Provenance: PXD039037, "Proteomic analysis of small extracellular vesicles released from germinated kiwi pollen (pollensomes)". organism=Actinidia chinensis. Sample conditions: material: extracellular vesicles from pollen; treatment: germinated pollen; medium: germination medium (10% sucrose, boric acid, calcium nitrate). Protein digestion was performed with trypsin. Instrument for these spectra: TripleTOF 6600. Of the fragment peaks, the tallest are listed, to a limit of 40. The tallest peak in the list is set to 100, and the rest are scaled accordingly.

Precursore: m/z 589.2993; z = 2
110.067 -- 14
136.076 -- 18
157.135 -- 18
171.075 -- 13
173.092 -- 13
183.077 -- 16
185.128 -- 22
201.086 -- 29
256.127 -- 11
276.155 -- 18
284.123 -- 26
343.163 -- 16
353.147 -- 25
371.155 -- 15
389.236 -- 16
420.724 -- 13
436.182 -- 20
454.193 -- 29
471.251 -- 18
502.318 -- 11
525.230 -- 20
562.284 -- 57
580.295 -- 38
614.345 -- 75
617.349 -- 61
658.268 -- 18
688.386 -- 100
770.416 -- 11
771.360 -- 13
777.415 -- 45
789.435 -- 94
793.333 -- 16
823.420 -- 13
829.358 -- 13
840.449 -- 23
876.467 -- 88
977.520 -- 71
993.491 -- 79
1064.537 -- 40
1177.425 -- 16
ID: EATSTADLLEK
Est. probability: 99%
Modified residues: none | Chemical formula: C49H84N12O21 | Theoretical neutral mass: 1176.5874 Da | Precursor error: -2.8 ppm | Cleavages seen: 8 of 10 | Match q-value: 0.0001 | Protein: Ran-binding protein 1 b like (CEY00_Acc28216, A0A2R6PMP0) | Position in protein: 170-180 | Taxon: Actinidia chinensis
Annotated peaks: {"173.092": "a2+", "183.077": "b2-H2O+", "201.086": "b2+", "276.155": "y2+", "284.123": "b3-H2O+", "371.155": "b4-H2O+", "389.236": "y3+", "502.318": "y4+", "580.295": "prec-H2O++", "617.349": "y5+", "658.268": "b7-H2O+", "688.386": "y6+", "771.360": "b8-H2O+", "789.435": "y7+", "876.467": "y8+", "977.520": "y9+"}